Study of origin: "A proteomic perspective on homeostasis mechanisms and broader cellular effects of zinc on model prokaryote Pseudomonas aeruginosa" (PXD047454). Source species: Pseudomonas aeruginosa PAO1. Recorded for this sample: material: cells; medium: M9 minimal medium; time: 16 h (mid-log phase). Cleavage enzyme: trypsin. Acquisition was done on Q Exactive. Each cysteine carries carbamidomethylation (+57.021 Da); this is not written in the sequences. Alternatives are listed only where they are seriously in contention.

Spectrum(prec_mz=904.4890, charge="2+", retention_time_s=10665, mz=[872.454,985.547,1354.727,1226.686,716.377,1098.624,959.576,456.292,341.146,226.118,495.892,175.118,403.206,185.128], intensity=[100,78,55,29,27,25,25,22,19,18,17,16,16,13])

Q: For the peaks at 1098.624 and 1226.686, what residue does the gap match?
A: The step is 128.062; glutamine (Q) has residue mass 128.059 and matches it.

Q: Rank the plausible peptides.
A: DPQLQQLIGVALENNR - 99%

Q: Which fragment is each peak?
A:
175.118  y1
403.206  y3
716.377  y6
872.454  y8
985.547  y9
1098.624  y10
1226.686  y11
1354.727  y12
341.146  b3
185.128  internal AL
226.118  internal PQ

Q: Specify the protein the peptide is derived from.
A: Outer membrane protein OprM (oprM, Q51487), residues 63 to 78.